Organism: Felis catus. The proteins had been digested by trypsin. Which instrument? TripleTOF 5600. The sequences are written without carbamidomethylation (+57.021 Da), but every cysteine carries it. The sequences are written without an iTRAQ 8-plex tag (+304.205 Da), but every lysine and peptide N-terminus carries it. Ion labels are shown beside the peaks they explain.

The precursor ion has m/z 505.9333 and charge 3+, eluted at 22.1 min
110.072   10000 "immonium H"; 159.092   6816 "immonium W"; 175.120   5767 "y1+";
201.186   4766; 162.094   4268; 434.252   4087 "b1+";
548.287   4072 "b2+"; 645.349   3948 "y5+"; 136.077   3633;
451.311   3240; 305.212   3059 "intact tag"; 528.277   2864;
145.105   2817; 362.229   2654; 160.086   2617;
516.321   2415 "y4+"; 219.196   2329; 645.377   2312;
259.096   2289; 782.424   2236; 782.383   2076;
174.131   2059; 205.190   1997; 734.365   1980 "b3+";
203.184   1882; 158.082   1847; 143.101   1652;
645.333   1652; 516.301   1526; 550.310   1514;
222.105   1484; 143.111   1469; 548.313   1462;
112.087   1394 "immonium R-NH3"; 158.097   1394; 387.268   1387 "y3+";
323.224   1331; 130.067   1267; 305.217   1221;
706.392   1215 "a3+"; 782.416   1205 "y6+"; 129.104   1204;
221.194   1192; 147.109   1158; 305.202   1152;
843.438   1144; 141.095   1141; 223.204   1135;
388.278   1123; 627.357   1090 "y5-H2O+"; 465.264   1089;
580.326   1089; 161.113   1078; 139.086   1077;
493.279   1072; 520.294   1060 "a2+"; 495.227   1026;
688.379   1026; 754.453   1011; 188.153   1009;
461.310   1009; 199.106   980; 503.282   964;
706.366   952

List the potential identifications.
ENWHEEVLR
Probability correct: 99%
Also possible: -

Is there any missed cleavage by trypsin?
The peptide contains none.

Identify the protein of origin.
Transformation/transcription domain associated protein (TRRAP, A0ABI7WBC1), residues 3343 to 3351.